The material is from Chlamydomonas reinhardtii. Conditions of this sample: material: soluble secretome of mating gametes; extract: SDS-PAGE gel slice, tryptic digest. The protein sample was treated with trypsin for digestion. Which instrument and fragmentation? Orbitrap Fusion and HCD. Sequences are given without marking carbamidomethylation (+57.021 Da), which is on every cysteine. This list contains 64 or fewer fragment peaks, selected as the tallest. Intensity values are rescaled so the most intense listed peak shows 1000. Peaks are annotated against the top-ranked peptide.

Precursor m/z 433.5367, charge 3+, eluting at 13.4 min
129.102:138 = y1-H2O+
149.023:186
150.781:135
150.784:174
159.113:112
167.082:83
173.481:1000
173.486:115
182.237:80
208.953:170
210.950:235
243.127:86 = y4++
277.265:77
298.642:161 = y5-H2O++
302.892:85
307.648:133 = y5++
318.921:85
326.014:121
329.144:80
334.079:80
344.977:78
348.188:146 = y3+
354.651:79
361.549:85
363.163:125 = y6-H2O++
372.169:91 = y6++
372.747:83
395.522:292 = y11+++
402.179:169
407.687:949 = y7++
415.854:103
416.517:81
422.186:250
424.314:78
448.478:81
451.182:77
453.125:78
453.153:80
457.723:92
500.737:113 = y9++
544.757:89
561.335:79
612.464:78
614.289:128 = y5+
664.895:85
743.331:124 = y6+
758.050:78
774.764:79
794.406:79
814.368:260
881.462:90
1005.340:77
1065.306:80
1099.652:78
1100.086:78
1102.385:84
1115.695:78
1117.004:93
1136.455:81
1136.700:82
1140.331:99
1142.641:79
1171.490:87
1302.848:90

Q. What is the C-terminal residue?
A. K (lysine).

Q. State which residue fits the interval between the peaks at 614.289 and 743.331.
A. The difference is 129.042, which corresponds to glutamate (E), residue mass 129.043.

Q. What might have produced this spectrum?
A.
  NPSSVAEEHSNK - 99%